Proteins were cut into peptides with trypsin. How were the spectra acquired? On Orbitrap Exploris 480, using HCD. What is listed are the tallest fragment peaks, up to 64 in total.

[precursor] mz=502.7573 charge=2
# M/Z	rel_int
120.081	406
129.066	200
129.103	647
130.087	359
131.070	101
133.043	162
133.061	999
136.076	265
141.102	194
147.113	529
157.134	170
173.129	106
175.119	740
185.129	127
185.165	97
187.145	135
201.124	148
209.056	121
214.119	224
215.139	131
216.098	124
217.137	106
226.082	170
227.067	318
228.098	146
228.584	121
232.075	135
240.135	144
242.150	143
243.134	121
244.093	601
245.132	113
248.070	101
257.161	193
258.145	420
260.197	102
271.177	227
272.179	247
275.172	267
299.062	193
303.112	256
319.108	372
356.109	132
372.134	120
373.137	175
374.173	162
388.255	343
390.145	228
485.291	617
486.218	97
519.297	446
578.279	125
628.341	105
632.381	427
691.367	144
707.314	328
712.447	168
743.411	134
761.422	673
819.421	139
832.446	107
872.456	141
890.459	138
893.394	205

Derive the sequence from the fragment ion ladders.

With a charge of 2+, the precursor at m/z 502.7573 amounts to 1003.500 Da as a neutral molecule.

With water plus a proton (19.018) as the starting point, the y ladder from the C-terminus reads:
y1 147.113: +128.095 = K
y2 275.172: +128.059 = Q
y3 388.255: +113.083 = L/I
y4 519.297: +131.042 = M
y5 632.381: +113.084 = L/I
y6 761.422: +129.041 = E
Taking the last y ion from MH+ leaves 243.09 = possibly D + Q, or E + N, or G + W (order not shown)

b ions read from the N-terminal end; the starting point is a proton (1.007):
b2 244.093: +243.086 = possibly D + Q, or E + N, or G + W (order not shown)
b3 373.137: +129.044 = E
b4 486.218: +113.081 = L/I

So far the sequence reads [243.086]ELMLQK, with masses in place of the unread parts. Any L could be I.

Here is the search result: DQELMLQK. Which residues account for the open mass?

- DQ: calculated 243.086, observed 243.086
Calculated mass 1003.501 Da; observed 1003.500 Da.

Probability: 99%
Matched peaks:
mz,ion
147.113,y1+
275.172,y2+
388.255,y3+
519.297,y4+
632.381,y5+
761.422,y6+
244.093,b2+
373.137,b3+
486.218,b4+
129.103,y1-H2O+
130.087,y1-NH3+
257.161,y2-H2O+
258.145,y2-NH3+
743.411,y6-H2O+
872.456,y7-NH3+
226.082,b2-H2O+
227.067,b2-NH3+
356.109,b3-NH3+
216.098,a2+
374.173,internal-ELM